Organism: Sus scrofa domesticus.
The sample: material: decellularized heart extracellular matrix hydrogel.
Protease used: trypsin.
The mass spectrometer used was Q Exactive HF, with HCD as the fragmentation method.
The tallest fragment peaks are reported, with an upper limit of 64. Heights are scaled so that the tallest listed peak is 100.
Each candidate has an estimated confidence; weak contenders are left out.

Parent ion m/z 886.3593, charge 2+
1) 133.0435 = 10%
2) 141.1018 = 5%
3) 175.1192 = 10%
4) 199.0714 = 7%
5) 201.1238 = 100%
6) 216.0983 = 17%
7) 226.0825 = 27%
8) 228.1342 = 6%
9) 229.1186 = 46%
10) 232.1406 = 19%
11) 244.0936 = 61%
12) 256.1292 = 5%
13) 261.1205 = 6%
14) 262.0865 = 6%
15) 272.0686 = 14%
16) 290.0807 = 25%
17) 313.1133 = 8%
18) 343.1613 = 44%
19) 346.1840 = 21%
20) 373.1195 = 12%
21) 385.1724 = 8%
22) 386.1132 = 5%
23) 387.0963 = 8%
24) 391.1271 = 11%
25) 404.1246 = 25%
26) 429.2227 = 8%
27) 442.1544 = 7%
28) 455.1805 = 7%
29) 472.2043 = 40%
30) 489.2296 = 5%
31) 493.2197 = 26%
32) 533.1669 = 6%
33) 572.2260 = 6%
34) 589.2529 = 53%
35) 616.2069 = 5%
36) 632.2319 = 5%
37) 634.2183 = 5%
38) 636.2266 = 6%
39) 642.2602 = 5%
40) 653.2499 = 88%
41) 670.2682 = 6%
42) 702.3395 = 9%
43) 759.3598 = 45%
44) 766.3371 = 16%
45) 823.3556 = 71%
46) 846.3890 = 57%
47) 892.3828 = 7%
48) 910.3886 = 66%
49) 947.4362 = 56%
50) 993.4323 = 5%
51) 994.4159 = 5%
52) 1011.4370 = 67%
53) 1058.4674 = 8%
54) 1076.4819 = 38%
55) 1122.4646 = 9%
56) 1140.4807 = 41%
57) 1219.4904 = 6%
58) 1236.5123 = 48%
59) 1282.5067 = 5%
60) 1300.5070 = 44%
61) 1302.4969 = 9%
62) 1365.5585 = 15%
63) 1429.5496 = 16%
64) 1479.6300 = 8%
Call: DINEC[+57.0215]ETSGIC[+57.0215]M[+15.9949]NGR (near certain)
PTMs: carbamidomethylation on C5, carbamidomethylation on C11 and oxidation on M12
Elemental formula: C66H110N22O29S3
Calculated mass: 1770.6971 Da
Matched intensity: 92%
Bond coverage: 13 of 14
Neutral mass: 1770.704 Da
Order taken from the database: D1-I2
Identified fragments:
y1	175.1192
y2	232.1406
y3	346.1840
y4	493.2197
y5	653.2499
y6	766.3371
y7	823.3556
y8	910.3886
y9	1011.4370
y10	1140.4807
y11	1300.5070
y12	1429.5496
b2	229.1186
b3	343.1613
b4	472.2043
b5	632.2319
y4-CH4SO	429.2227
y5-CH4SO	589.2529
y5-NH3	636.2266
y6-CH4SO	702.3395
y7-CH4SO	759.3598
y8-CH4SO	846.3890
y8-H2O	892.3828
y9-CH4SO	947.4362
y9-H2O	993.4323
y9-NH3	994.4159
y10-CH4SO	1076.4819
y10-H2O	1122.4646
y11-CH4SO	1236.5123
y11-H2O	1282.5067
y12-CH4SO	1365.5585
b4-NH3	455.1805
a2	201.1238
int. NE-CO	216.0983
int. NE-H2O	226.0825
int. IN	228.1342
int. NE	244.0936
int. M[+15.9949]N	262.0865
int. EC[+57.0215]-H2O	272.0686
int. EC[+57.0215]	290.0807
int. C[+57.0215]ET-H2O	373.1195
int. NEC[+57.0215]-H2O	386.1132
int. C[+57.0215]ET	391.1271
int. NEC[+57.0215]	404.1246
int. NEC[+57.0215]E	533.1669
imm. C(cam)	133.0435